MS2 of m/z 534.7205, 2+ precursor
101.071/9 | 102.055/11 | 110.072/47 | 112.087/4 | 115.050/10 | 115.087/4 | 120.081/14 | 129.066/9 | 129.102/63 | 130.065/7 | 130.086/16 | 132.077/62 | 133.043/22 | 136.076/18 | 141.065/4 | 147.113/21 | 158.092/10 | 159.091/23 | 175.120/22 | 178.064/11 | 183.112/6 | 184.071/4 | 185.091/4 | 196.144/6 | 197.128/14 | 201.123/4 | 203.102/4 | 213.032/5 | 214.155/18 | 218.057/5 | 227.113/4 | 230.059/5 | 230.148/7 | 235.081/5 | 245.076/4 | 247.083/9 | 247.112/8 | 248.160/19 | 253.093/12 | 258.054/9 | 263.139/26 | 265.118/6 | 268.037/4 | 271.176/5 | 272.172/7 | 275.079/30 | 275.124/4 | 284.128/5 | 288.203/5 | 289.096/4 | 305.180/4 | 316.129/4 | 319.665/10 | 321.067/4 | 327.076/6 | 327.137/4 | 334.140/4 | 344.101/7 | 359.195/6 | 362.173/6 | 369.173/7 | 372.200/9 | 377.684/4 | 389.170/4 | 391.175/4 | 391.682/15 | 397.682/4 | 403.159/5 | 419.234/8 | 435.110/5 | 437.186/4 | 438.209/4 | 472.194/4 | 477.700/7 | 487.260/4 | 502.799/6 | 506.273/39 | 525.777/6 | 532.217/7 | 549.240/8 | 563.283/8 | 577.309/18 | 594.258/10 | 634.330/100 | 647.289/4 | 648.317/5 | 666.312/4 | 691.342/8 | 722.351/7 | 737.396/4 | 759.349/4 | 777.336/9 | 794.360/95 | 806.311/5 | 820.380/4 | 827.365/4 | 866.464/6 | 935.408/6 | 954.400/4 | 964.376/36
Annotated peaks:
mz,ion
112.09,immonium R-NH3
120.08,immonium F
133.04,immonium C(cam)
247.08,a2
258.05,b2-NH3
263.14,y2
275.08,b2
289.10,internal-C(cam)GA
372.20,internal-GASR
389.17,y7-NH3^2
397.68,y7^2
419.23,y3
435.11,b3
477.70,y8^2
506.27,y4
577.31,y5
634.33,y6
777.34,y7-NH3
794.36,y7
806.31,b7
954.40,y8
Peptide candidates:
1) NC(cam)C(cam)GASRPF 99%
Modifications: carbamidomethylation on C2 and carbamidomethylation on C3; Elemental formula: C42H65N15O14S2; Mass error: -1.2 ppm; Matched intensity: 36%; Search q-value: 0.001; Source protein: Phospholipid scramblase 1 (Plscr1, Q9JJ00); Cleavage: one end was not made by the enzyme; Order taken from the database: P8-F9

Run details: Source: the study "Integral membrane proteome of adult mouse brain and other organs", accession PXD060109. Taxonomy: Mus musculus. Experimental condition: genotype: wild type; material: lung; extract: integral membrane fraction (carbonate-extracted); time: adult. Protease for the digest: trypsin.